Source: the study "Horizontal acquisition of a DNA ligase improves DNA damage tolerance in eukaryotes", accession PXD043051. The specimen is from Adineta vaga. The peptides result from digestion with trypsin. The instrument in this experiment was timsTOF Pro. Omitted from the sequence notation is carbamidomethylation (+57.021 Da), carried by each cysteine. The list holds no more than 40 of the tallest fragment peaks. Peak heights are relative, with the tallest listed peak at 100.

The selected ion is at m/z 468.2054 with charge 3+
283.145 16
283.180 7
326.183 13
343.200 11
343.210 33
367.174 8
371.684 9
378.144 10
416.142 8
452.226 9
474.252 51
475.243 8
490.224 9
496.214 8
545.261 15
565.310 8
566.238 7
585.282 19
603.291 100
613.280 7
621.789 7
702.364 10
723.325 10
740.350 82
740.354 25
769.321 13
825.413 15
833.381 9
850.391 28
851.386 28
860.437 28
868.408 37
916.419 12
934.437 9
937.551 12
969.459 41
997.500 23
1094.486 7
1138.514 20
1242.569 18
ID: CSWTQHEMPAR - confident, 99%
Modifications: only the fixed ones
Molecular formula: C58H87N19O18S2
Theoretical neutral mass: 1401.5918 Da
Precursor error: +1.8 ppm
Bond coverage: 7 of 10
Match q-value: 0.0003
Observed mass: 1401.594 Da
Residues whose order the peaks leave open: S2-W3, P9-R11
Annotated peaks: 343.210 y3; 474.252 y4; 603.291 y5; 740.350 y6; 868.408 y7; 969.459 y8; 1242.569 y10; 621.789 y10^2+; 326.183 y3-NH3; 585.282 y5-H2O; 723.325 y6-NH3; 850.391 y7-H2O; 851.386 y7-NH3; 1138.514 y9-NH3; 613.280 y10-NH3^2+; 416.142 b3-H2O; 367.174 internal TQH; 496.214 internal TQHE